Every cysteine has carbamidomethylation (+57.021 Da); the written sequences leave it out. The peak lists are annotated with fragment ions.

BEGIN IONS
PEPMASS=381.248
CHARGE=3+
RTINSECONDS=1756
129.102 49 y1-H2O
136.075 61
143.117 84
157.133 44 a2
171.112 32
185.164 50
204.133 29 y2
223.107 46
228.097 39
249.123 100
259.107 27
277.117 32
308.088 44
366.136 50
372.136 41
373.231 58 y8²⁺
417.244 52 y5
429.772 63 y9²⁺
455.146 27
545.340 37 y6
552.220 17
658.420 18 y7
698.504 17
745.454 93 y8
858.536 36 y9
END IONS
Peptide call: IAVLSLKGGVGK
Posterior probability: 99%
Mods: none
Molecular formula: C52H96N14O14
Theoretical neutral mass: 1140.7230 Da
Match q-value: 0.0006
Protein: ATPases involved in chromosome partitioning (MSMEI_0949, I7G4I1)
Residues: 178-189
Taxon: Mycolicibacterium smegmatis
Precursor neutral mass: 1140.722 Da
Stretches of unproven order: I1-V3, G8-V10, G11-K12

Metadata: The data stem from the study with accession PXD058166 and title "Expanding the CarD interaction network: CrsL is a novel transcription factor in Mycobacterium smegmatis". organism=Mycolicibacterium smegmatis. Digestion of the proteins employed trypsin. The fragmentation method was HCD, and the measurements were made on Orbitrap Fusion Lumos.